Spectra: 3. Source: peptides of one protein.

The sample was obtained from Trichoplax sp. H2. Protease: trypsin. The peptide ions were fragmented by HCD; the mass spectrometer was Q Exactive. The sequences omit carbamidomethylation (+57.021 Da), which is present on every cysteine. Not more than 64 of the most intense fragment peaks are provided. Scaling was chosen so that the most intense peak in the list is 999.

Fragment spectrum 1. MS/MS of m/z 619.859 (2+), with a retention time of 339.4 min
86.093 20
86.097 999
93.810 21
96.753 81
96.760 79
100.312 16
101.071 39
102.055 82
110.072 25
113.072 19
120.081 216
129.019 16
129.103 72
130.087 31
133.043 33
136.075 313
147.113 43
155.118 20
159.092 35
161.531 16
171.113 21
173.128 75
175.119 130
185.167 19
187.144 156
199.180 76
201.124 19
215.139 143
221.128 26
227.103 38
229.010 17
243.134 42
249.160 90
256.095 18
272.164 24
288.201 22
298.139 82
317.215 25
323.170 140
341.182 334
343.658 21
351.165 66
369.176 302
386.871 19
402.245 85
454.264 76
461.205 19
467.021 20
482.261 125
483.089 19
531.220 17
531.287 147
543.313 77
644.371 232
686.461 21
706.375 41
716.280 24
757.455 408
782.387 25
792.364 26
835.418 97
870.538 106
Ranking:
* (pyro)-QGSIILLENLR	very high
Fragment matches:
86.097  immonium L/I
101.071  immonium Q
102.055  immonium E
173.128  internal SI-CO
175.119  y(1)+
201.124  internal SI
215.139  internal LE-CO
243.134  internal LE
256.095  b(3)+
288.201  y(2)+
341.182  a(4)+
351.165  b(4)-H2O+
369.176  b(4)+
402.245  y(3)+
454.264  a(5)+
482.261  b(5)+
531.287  y(4)+
644.371  y(5)+
757.455  y(6)+
870.538  y(7)+

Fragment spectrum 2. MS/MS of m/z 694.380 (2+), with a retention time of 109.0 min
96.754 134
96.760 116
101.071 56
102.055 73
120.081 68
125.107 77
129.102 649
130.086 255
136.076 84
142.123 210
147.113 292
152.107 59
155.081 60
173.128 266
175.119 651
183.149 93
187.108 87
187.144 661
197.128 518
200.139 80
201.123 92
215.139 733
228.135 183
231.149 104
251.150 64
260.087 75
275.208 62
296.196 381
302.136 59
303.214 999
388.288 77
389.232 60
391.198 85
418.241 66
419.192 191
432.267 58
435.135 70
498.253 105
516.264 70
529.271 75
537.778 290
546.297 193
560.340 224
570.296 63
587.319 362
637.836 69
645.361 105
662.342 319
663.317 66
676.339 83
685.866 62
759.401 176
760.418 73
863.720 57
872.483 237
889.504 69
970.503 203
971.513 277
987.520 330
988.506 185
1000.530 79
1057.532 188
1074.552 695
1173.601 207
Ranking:
* LTVSDLNVQDKR	very high
Fragment matches:
101.071  immonium Q
173.128  internal TV-CO
175.119  y(1)+
187.108  internal VS
187.144  a(2)+
197.128  b(2)-H2O+
200.139  internal LN-CO
201.123  internal TV
215.139  b(2)+
228.135  internal LN
296.196  b(3)-H2O+
302.136  internal VSD
303.214  y(2)+
418.241  y(3)+
498.253  b(5)-H2O+
516.264  b(5)+
529.271  y(4)-NH3+
537.778  y(9)++
546.297  y(4)+
587.319  y(10)++
637.836  y(11)++
645.361  y(5)+
685.866  precursor-NH3++
759.401  y(6)+
872.483  y(7)+
970.503  b(9)+
987.520  y(8)+
1057.532  y(9)-NH3+
1074.552  y(9)+
1173.601  y(10)+

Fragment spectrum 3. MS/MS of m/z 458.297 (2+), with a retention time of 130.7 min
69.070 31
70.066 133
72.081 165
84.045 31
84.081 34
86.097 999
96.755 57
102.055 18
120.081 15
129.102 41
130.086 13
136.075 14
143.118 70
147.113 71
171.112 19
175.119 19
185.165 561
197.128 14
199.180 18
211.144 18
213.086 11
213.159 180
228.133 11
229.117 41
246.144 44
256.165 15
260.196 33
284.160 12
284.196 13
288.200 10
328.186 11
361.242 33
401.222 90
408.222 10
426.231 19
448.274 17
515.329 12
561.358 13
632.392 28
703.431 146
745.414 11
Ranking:
* IVAALSTIK	very high
Fragment matches:
72.081  immonium V
84.081  immonium K-NH3
86.097  immonium L/I
129.102  y(1)-H2O+
130.086  y(1)-NH3+
143.118  internal VA-CO
147.113  y(1)+
171.112  internal VA
185.165  a(2)+
213.159  b(2)+
256.165  internal AAL
260.196  y(2)+
284.196  b(3)+
361.242  y(3)+
448.274  y(4)+
561.358  y(5)+
632.392  y(6)+
703.431  y(7)+

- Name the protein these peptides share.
  Phosphoglycerate kinase (TRIADDRAFT_63295, B3RX85, Trichoplax adhaerens).

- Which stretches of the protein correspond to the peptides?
  LTVSDLNVQDKR (4-15), IVAALSTIK (38-46), QGSIILLENLR (110-120).

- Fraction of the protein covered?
  The covered part amounts to 32 of 415 residues (8%).